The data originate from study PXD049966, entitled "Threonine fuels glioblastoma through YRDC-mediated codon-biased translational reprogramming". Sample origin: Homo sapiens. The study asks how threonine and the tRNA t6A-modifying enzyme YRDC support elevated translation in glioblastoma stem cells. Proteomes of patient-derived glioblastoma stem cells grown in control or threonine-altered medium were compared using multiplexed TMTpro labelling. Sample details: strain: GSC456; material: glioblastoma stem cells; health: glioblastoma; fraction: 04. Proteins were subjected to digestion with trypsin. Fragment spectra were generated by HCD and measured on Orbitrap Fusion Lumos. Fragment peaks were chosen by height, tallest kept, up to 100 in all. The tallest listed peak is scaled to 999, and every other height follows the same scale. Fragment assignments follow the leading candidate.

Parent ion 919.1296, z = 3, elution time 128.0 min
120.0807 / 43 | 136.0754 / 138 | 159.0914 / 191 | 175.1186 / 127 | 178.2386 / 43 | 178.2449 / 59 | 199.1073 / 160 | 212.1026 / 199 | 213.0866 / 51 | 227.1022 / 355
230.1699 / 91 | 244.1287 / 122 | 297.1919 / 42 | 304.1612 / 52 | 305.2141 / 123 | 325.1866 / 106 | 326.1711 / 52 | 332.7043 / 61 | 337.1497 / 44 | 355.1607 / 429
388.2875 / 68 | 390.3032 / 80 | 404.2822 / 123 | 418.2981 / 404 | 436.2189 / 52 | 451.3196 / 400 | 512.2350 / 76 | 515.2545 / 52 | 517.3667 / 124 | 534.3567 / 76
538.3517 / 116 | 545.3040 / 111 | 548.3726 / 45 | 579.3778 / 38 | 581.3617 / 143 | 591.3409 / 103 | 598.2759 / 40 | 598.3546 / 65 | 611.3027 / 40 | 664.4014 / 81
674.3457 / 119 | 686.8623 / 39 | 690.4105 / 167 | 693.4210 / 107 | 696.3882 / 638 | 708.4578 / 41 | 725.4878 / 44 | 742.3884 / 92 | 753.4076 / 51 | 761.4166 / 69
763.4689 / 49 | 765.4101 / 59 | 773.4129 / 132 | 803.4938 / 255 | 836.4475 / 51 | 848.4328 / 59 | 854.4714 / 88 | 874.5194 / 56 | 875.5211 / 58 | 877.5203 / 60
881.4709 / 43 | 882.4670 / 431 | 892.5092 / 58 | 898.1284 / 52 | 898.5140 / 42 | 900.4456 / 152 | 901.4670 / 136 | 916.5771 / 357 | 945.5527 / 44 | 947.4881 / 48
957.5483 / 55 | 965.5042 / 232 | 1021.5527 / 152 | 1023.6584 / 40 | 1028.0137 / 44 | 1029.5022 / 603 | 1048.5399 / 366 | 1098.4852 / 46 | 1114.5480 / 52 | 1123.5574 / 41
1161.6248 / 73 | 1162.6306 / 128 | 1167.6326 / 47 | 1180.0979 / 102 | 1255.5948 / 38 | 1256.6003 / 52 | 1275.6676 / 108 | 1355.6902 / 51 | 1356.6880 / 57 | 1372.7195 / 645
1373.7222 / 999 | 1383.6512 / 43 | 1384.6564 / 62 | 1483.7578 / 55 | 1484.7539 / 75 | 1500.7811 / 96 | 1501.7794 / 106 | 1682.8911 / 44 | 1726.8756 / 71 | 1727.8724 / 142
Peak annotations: y11 isotope (1373.7222); y11 (1372.7195); b3 (696.3882); b5 (1029.5022); b4 (882.4670); internal PEQ (355.1607); b1 (418.2981); y8 (1048.5399); b5-CH4SO (965.5042); immonium W (159.0914); b2 (581.3617); y14 isotope (1727.8724); immonium Y (136.0754); y7 (901.4670); y6 (773.4129); y1 (175.1186); tag ion (305.2141); y5 (674.3457); y4 (545.3040); y10 (1275.6676); internal PNI (325.1866); y12 isotope (1501.7794); y12 (1500.7811); a4 (854.4714); a1 (390.3032); y12-NH3 isotope (1484.7539); y9 (1161.6248); y14 (1726.8756); b8 isotope (1384.6564); y11-NH3 isotope (1356.6880); y12-NH3 (1483.7578); y2 (304.1612); b7 isotope (1256.6003); y11-NH3 (1355.6902); internal PEQ-H2O (337.1497); b8 (1383.6512); immonium F (120.0807); y11++ (686.8623); b7 (1255.5948)
Rank 1: [+304.2071]-IYDWM[+15.9949]PEQPNIFQVEQLER (firm)
Molecular formula: C119[13C]7H188N28[15N]2O37S
Theoretical neutral mass: 2754.3648 Da
Explained intensity: 58%
Backbone bonds with an ion: 16 of 18
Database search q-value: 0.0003
From protein: Glycerophosphocholine phosphodiesterase GPCPD1 (GPCPD1, Q9NPB8)
Position in protein: 611-629
Measured neutral mass: 2754.367 Da
Residues whose order the peaks leave open: P6-E7, Q16-L17